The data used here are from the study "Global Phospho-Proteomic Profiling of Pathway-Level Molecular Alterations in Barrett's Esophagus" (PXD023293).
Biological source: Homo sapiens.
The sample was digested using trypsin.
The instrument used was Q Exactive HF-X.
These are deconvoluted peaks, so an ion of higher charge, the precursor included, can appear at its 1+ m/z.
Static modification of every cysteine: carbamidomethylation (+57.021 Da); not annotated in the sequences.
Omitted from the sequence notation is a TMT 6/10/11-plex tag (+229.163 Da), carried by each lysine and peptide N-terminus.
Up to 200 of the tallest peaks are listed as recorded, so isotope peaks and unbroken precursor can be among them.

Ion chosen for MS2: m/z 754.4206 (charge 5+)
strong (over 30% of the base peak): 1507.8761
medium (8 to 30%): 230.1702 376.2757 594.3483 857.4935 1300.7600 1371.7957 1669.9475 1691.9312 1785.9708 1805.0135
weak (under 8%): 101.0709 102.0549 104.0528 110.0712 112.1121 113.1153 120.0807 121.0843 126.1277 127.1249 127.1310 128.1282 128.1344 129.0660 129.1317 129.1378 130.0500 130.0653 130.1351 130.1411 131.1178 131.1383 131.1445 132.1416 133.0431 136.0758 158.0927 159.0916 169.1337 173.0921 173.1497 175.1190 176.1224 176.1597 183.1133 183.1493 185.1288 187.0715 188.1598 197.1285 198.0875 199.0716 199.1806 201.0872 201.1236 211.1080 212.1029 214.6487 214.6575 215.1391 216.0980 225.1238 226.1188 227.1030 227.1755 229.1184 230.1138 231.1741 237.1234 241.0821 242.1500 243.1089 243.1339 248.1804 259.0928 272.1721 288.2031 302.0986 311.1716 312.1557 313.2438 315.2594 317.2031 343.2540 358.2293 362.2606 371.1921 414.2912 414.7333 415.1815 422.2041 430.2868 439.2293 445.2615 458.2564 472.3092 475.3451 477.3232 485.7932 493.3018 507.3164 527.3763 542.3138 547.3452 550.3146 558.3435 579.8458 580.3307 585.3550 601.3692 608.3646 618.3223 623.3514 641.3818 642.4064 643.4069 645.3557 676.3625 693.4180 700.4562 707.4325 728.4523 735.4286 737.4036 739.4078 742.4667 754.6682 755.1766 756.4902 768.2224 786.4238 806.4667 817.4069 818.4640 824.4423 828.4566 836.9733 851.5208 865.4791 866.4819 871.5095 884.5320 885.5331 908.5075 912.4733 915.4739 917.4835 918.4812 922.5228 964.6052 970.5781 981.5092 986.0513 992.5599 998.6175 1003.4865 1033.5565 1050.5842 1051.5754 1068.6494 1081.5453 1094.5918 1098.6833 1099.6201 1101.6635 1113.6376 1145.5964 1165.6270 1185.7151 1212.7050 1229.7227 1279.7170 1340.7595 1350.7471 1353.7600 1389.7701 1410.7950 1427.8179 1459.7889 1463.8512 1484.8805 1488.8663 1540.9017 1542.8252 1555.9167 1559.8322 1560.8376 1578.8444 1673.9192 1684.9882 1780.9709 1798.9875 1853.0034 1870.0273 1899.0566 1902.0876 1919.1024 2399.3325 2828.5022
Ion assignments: 175.1190 y1+ +R, 288.2031 y2+ +I, 618.3223 y5+ +NSE, 828.4566 y7+ +PL, 414.7333 y7++, 1185.7151 y8+ +K, 1427.8179 y10+ +QN, 1540.9017 y11+ +L, 1669.9475 y12+ +E, 1798.9875 y13+ +E, 1870.0273 y14+ +A, 358.2293 b1+ +Q, 445.2615 b2+ +S, 542.3138 b3+ +P, 641.3818 b4+ +V, 851.5208 b6+ +PI, 964.6052 b7+ +L, 1101.6635 b8+ +H, 579.8458 b9++ +G, 1229.7227 b10+ +A, 1300.7600 b11+ +A, 1371.7957 b12+ +A, 1484.8805 b13+ +L, 1555.9167 b14+ +A, 1785.9708 b16+ +DD, 1899.0566 b17+ +L, 158.0927 y1-NH3+, 1410.7950 y10-NH3+, 1780.9709 y13-H2O+, 1853.0034 y14-NH3+, 1212.7050 b10-NH3+, 302.0986 int(ADD), 371.1921 int(ELQ), 415.1815 int(LADD), 101.0709 Imm-Q, 102.0549 Imm-E, 110.0712 Imm-H, 230.1702 tag ion, 126.1277 reporter, 127.1249 reporter, 127.1310 reporter, 128.1282 reporter, 128.1344 reporter, 129.1317 reporter, 129.1378 reporter, 130.1351 reporter, 130.1411 reporter, 131.1383 reporter, 131.1445 reporter, 132.1416 reporter isotope, 176.1224 y1+ isotope, 231.1741 tag ion isotope
Possible sequences:
  QSPVPILHGAAALADDLAEELQNKPLNSEIR: 99%
PTMs: only the fixed ones
Elemental formula: C160[13C]8H277N43[15N]2O52
Mass error: +1.1 ppm
Intensity explained: 38%
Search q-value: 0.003
Source protein: MAGUK p55 subfamily member 7 (MPP7, Q5T2T1)
Order not shown by the fragments: P5-I6, Q22-N23, P25-L26, N27-E29